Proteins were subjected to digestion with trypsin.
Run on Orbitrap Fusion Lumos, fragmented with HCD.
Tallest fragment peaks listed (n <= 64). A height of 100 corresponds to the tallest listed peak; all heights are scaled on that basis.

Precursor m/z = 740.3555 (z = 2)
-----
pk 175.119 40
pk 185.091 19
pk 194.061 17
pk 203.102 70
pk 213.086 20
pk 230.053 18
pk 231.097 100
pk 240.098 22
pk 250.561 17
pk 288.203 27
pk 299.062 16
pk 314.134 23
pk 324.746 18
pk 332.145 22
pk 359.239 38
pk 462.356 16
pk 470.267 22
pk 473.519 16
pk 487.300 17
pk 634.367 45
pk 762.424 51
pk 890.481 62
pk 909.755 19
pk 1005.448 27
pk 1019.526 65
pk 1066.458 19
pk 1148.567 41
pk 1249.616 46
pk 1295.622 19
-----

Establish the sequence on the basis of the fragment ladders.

Neutral precursor mass: 1478.696 Da, from m/z 740.3555 at charge 2+.

y-ion series, C-terminus onward, starting at 19.018 (water plus a proton):
y1 175.119: +156.101 = R
y2 288.203: +113.084 = L/I
y3 359.239: +71.036 = A
y4 487.300: +128.061 = Q
y5 634.367: +147.067 = F
y6 762.424: +128.057 = Q
y7 890.481: +128.057 = Q
y8 1019.526: +129.045 = E
y9 1148.567: +129.041 = E
y10 1249.616: +101.049 = T
MH+ exceeds the last y ion by 230.09, corresponding to perhaps E + T (order unknown)

b-ion series, N-terminus onward, starting at 1.007 (a proton):
b2 231.097: +230.090 = perhaps E + T, or M + V (order unknown)
b3 332.145: +101.048 = T

That gives {230.090}TEEQQFQALR; these steps do not settle the rest. L is written for L/I.

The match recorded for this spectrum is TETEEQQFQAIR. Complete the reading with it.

230.090 = TE (calculated 230.090)
Calculated mass 1478.700 Da; observed 1478.696 Da.

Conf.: very high
Annotation: 175.119 y1 | 288.203 y2 | 359.239 y3 | 487.300 y4 | 634.367 y5 | 762.424 y6 | 890.481 y7 | 1019.526 y8 | 1148.567 y9 | 1249.616 y10 | 231.097 b2 | 332.145 b3 | 470.267 y4-NH3 | 213.086 b2-H2O | 314.134 b3-H2O | 203.102 a2